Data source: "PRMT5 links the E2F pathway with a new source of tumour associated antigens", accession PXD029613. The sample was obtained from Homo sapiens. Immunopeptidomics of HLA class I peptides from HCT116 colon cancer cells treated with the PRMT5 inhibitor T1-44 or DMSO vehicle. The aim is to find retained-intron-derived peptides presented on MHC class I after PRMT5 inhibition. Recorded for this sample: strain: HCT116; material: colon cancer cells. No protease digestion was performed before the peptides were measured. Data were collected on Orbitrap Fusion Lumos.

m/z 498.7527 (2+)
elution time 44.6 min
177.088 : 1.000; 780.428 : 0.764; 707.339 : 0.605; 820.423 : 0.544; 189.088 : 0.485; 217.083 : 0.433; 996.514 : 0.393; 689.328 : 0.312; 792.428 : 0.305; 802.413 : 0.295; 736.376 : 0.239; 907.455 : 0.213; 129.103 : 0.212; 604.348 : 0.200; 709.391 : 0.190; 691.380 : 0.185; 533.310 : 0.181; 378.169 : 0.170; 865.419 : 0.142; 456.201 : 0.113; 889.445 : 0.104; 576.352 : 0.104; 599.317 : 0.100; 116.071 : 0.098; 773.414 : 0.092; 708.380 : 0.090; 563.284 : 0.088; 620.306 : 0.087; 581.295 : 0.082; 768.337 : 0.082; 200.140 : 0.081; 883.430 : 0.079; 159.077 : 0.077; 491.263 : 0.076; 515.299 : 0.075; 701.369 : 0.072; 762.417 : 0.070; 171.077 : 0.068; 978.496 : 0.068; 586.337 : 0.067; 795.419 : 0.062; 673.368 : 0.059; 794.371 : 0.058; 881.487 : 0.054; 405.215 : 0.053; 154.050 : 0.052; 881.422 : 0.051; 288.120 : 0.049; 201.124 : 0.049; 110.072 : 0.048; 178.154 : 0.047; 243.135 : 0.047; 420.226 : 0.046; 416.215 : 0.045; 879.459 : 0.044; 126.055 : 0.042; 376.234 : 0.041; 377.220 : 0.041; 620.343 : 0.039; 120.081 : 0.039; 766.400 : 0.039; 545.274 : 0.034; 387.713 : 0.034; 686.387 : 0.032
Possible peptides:
1) SEAKFLGSGT (firm)
Mods: none; Formula: C43H69N11O16; Monoisotopic mass: 995.4924 Da; Precursor error: -1.5 ppm; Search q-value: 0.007; Measured neutral mass: 995.491 Da
Fragment assignments:
y2	177.09
y8	780.43
b8	820.42
a2	189.09
b2	217.08
a8	792.43
b8-H2O	802.41
y7	709.39
y7-H2O	691.38
b5	563.28
y6	581.30
int. AK	200.14
y2-H2O	159.08
y8-H2O	762.42
int. FLGS	405.22
b3	288.12
b4	416.22
immonium F	120.08
b5-H2O	545.27